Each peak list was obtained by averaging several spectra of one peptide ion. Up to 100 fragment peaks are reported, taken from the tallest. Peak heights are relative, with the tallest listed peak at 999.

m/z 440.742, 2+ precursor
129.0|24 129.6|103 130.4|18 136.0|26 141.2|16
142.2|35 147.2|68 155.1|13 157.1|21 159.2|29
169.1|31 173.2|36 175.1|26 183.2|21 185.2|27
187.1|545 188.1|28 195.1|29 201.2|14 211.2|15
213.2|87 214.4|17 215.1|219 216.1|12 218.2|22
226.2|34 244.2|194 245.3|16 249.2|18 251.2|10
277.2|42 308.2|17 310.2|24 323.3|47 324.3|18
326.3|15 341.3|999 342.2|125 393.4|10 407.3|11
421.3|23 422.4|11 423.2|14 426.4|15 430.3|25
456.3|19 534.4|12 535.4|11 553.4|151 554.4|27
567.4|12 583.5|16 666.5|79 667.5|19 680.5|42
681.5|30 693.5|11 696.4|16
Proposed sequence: DVIPDPPK
Conf.: 99%
Lower-ranked matches: nothing close
Mods: none
Molecular formula: C40H65N9O13
Calculated monoisotopic mass: 879.4702 Da
Matched intensity: 68%
Order not fixed by the main ion series: D1-V2, P4-D5
Assignments: 147.2 is y1 | 187.1 is a2 | 215.1 is b2 | 226.2 is y2-H2O | 244.2 is y2 | 277.2 is y5++ | 310.2 is b3-H2O | 323.3 is y3-H2O | 341.3 is y3 | 553.4 is y5 | 554.4 is y5 isotope | 666.5 is y6 | 667.5 is y6 isotope

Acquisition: The analysed material came from Zea mays. MS2 fragmentation method: HCD. Fragment masses are of low resolution, good to about 0.5 m/z.